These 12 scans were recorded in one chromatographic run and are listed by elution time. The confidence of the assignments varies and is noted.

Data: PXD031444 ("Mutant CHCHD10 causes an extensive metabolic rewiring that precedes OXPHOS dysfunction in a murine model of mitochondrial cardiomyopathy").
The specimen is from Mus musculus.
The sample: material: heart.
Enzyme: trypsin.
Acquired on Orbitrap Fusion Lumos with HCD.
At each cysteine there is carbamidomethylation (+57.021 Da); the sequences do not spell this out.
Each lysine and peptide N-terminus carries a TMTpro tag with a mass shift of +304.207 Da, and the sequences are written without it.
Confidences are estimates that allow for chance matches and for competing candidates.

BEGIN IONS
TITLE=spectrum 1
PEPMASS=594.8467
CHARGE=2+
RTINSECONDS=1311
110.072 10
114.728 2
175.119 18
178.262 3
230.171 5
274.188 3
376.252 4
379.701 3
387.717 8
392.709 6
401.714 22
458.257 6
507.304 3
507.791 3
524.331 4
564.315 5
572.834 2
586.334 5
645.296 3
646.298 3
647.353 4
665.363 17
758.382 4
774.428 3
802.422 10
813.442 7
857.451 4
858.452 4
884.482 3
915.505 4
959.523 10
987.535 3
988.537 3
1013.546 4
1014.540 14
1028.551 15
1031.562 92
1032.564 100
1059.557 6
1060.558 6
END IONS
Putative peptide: AGMTHIVR
Reliability: 99%
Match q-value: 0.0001 | Source protein: Large ribosomal subunit protein uL3 (Rpl3, P27659) | Protein's organism: Mus musculus
Fragment ions: {"401.714": "b5²⁺", "175.119": "y1", "665.363": "b4", "110.072": "immonium H", "802.422": "b5", "813.442": "y7", "458.257": "b6²⁺", "392.709": "b5-H2O²⁺", "586.334": "precursor-NH3²⁺", "564.315": "b3", "915.505": "b6", "524.331": "y4", "647.353": "b4-H2O", "376.252": "b1", "507.304": "y4-NH3", "274.188": "y2", "507.791": "b7²⁺", "774.428": "a5"}

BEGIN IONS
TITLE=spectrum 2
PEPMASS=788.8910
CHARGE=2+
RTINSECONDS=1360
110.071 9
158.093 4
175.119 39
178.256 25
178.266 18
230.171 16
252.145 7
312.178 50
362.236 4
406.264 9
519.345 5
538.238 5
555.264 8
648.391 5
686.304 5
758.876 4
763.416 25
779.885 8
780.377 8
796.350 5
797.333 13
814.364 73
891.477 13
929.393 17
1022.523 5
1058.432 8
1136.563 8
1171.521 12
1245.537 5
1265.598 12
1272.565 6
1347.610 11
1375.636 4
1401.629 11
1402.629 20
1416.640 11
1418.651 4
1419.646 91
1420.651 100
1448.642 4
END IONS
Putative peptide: TLEDQMNEHR
Reliability: 99%
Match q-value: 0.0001 | Source protein: Myosin-7 (Myh7, Q91Z83) | Protein's organism: Mus musculus
Fragment ions: {"814.364": "y6", "312.178": "y2", "175.119": "y1", "763.416": "b4", "929.393": "y7", "797.333": "y6-NH3", "891.477": "b5", "1171.521": "y9", "1265.598": "b8", "406.264": "b1", "110.071": "immonium H", "779.885": "precursor-H2O²⁺", "780.377": "precursor-NH3²⁺", "1058.432": "y8", "1136.563": "b7", "555.264": "y4", "519.345": "b2", "796.350": "y6-H2O", "538.238": "y4-NH3", "648.391": "b3", "686.304": "y5", "1022.523": "b6", "158.093": "y1-NH3"}

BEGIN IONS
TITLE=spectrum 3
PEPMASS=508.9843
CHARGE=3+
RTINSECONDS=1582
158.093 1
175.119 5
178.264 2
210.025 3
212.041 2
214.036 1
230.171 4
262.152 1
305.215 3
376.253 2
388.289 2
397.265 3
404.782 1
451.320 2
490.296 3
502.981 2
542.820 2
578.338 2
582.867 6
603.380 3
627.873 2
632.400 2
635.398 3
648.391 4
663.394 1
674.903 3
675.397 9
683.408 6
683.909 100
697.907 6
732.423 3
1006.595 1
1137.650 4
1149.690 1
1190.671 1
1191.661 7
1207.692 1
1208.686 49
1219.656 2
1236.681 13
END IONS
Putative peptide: ANLEKVSR
Reliability: 90%
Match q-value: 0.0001 | Source protein: Myosin-6 (Myh6, Q02566) | Protein's organism: Mus musculus
Fragment ions: {"582.867": "b5²⁺", "175.119": "y1", "490.296": "b2", "397.265": "y4²⁺", "603.380": "b3", "305.215": "intact tag", "732.423": "b4", "502.981": "precursor-H2O³⁺", "376.253": "b1", "632.400": "b6²⁺", "262.152": "y2", "158.093": "y1-NH3", "1149.690": "y7"}

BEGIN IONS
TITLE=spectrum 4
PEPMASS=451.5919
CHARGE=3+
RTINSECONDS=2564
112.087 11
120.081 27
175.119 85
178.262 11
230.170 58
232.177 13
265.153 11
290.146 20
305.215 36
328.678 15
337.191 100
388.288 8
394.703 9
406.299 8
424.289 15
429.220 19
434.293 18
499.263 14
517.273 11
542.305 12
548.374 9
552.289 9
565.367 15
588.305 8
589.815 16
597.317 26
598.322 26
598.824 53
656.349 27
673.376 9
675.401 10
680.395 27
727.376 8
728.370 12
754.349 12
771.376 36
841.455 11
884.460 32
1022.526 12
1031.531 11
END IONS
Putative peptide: FIDNLRDR
Reliability: 98%
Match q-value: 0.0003
Fragment ions: {"337.191": "y5²⁺", "175.119": "y1", "305.215": "intact tag", "771.376": "y6-NH3", "884.460": "y7-NH3", "656.349": "y5-NH3", "120.081": "immonium F", "680.395": "b3", "290.146": "y2", "429.220": "y3-NH3", "424.289": "a1", "328.678": "y5-NH3²⁺", "565.367": "b2", "499.263": "int DNLR", "542.305": "y4-NH3", "112.087": "immonium R-NH3", "394.703": "y6²⁺", "673.376": "y5"}

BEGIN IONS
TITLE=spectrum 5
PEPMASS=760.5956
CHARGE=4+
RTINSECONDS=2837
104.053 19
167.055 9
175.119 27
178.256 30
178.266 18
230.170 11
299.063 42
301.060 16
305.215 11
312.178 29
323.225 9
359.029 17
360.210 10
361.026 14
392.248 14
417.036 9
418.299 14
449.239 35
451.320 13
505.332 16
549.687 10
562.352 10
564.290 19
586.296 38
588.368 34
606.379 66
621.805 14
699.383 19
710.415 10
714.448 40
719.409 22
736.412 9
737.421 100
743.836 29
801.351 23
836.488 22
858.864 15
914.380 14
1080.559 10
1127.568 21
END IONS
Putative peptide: SLTMVEDNEDDDEDGEELLHHHR
Reliability: 99%
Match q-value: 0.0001
Fragment ions: {"737.421": "b4", "606.379": "b3", "586.296": "y4", "449.239": "y3", "588.368": "b3-H2O", "743.836": "y12²⁺", "312.178": "y2", "175.119": "y1", "801.351": "y13²⁺", "719.409": "b4-H2O", "836.488": "b5", "1127.568": "y9", "564.290": "y9²⁺", "699.383": "y5", "104.053": "immonium M", "505.332": "b2", "858.864": "y14²⁺", "621.805": "y10²⁺", "392.248": "b1", "914.380": "y15-H2O²⁺", "305.215": "intact tag", "1080.559": "b7"}

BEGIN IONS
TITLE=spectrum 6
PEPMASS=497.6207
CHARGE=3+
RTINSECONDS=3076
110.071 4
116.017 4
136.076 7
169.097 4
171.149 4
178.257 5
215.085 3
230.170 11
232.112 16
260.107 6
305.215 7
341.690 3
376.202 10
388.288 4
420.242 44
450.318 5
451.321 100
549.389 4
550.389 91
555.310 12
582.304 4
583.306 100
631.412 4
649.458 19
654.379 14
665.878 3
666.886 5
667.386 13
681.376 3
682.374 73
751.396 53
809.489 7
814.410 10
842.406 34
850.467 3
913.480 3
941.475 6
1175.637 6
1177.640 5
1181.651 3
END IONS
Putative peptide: DYVCVVK
Reliability: 90%
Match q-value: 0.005 | Source protein: Basal cell adhesion molecule (Bcam, Q9R069) | Protein's organism: Mus musculus
Fragment ions: {"451.321": "y1", "583.306": "b2", "550.389": "y2", "682.374": "b3", "420.242": "b1", "842.406": "b4", "649.458": "y3", "232.112": "int VC-CO", "654.379": "a3", "555.310": "a2", "814.410": "a4", "305.215": "intact tag", "809.489": "y4", "136.076": "immonium Y", "941.475": "b5", "260.107": "int VC", "913.480": "a5"}

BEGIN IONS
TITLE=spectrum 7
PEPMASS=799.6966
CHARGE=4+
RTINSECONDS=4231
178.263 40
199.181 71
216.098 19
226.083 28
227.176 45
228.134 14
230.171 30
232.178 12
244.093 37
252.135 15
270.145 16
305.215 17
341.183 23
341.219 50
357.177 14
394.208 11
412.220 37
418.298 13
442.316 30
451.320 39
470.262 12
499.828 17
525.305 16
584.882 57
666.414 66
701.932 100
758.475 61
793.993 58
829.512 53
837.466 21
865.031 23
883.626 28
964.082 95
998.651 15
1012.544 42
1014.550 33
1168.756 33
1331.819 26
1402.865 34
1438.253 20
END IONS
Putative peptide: LSEYKSELDYMSKEEK
Reliability: 60%
Fragment ions: {"451.320": "y1", "837.466": "b9²⁺", "305.215": "intact tag", "418.298": "b1"}

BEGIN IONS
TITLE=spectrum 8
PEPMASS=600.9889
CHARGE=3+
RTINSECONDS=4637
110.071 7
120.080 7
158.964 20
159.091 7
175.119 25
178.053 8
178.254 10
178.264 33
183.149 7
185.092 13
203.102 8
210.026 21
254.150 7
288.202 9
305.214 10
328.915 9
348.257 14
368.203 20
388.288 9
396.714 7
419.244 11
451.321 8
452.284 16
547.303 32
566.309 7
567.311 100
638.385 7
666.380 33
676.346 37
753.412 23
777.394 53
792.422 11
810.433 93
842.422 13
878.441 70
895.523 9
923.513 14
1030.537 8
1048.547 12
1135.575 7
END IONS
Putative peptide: FDVSGLTTEQMLR
Reliability: 99%
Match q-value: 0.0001 | Source protein: Exopolyphosphatase PRUNE1 (Prune1, Q8BIW1) | Protein's organism: Mus musculus
Fragment ions: {"567.311": "b2", "810.433": "b5", "878.441": "y7", "777.394": "y6", "676.346": "y5", "666.380": "b3", "547.303": "y4", "175.119": "y1", "753.412": "b4", "452.284": "b1", "923.513": "b6", "185.092": "int TT-H2O", "1048.547": "y9", "792.422": "b5-H2O", "419.244": "y3", "305.214": "intact tag", "288.202": "y2", "895.523": "a6", "1030.537": "y9-H2O", "203.102": "int TT", "638.385": "a3", "1135.575": "y10", "120.080": "immonium F"}

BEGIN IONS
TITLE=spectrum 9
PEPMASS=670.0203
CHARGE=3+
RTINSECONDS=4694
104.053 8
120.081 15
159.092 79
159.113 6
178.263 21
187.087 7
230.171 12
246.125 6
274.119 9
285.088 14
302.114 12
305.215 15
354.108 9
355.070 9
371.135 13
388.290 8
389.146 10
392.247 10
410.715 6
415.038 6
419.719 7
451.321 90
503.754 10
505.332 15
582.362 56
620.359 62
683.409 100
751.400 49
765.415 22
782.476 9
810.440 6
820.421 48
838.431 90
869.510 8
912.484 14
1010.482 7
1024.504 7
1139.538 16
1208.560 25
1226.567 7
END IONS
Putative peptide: SIDMSWDSVTMK
Reliability: 99%
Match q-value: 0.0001 | Source protein: Poly(U)-binding-splicing factor PUF60 (Puf60, Q3UEB3) | Protein's organism: Mus musculus
Fragment ions: {"683.409": "y3", "838.431": "b5", "451.321": "y1", "159.092": "immonium W", "620.359": "b3", "582.362": "y2", "751.400": "b4", "820.421": "b5-H2O", "1208.560": "b8-H2O", "1139.538": "b7", "505.332": "b2", "305.215": "intact tag", "371.135": "int SWD-H2O", "302.114": "int WD", "389.146": "int SWD", "392.247": "b1", "782.476": "y4", "274.119": "int SW", "869.510": "y5", "104.053": "immonium M", "1226.567": "b8", "1024.504": "b6", "810.440": "a5", "246.125": "int SW-CO"}

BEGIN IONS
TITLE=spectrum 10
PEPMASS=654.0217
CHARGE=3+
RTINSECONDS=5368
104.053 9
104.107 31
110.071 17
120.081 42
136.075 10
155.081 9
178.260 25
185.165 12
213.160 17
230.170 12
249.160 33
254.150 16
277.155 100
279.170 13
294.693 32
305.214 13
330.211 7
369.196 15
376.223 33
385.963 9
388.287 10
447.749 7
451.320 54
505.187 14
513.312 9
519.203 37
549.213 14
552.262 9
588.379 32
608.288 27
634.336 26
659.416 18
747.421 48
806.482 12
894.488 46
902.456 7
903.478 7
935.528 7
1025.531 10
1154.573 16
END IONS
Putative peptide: AEELFMEFAHK
Reliability: 99%
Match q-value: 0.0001 | Source protein: Spectrin alpha chain, erythrocytic 1 (Spta1, P08032) | Protein's organism: Mus musculus
Fragment ions: {"451.320": "y1", "747.421": "b4", "894.488": "b5", "120.081": "immonium F", "294.693": "y2²⁺", "588.379": "y2", "634.336": "b3", "659.416": "y3", "110.071": "immonium H", "1154.573": "b7", "305.214": "intact tag", "806.482": "y4", "1025.531": "b6", "104.053": "immonium M", "935.528": "y5", "330.211": "y3²⁺"}

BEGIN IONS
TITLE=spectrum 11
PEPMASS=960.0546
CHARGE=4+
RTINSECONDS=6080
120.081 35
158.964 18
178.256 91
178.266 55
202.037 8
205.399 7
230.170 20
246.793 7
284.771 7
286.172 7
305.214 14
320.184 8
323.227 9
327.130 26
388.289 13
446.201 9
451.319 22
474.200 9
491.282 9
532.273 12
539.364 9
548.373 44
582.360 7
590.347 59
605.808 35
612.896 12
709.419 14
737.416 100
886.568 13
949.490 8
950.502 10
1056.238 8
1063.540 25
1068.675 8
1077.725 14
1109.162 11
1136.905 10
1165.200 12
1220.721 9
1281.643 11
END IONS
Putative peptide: EGVFPDNFAVQISELDKDFPKPK
Reliability: 90%
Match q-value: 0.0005 | Source protein: CD2-associated protein (Cd2ap, Q9JLQ0) | Protein's organism: Mus musculus
Fragment ions: {"737.416": "b4", "590.347": "b3", "548.373": "y2", "120.081": "immonium F", "327.130": "int PDN", "1063.540": "b7", "451.319": "y1", "1077.725": "y4", "709.419": "a4", "305.214": "intact tag", "886.568": "y7²⁺", "1165.200": "y12²⁺", "612.896": "y5²⁺", "1281.643": "b9", "950.502": "b6 13C", "474.200": "int FPDN", "539.364": "y4²⁺", "1220.721": "y13-NH3²⁺", "491.282": "b2", "949.490": "b6"}

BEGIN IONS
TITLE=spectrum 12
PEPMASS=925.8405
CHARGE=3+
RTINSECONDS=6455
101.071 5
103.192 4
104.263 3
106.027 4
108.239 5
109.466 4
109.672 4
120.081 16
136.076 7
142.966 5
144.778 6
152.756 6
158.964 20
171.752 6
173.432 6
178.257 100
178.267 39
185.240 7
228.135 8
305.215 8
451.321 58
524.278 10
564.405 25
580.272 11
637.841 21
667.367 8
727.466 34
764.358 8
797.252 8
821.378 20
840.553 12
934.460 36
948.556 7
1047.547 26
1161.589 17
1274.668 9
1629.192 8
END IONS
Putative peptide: DCPSGILNLEEFQQLYIK
Reliability: 99%
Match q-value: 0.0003 | Source protein: Hippocalcin-like protein 4 (Hpcal4, Q8BGZ1) | Protein's organism: Mus musculus
Fragment ions: {"451.321": "y1", "934.460": "b6", "727.466": "y3", "1047.547": "b7", "564.405": "y2", "821.378": "b5", "1161.589": "b8", "120.081": "immonium F", "840.553": "y4", "580.272": "b2", "1274.668": "b9", "764.358": "b4", "305.215": "intact tag", "228.135": "int LN", "136.076": "immonium Y", "101.071": "immonium Q"}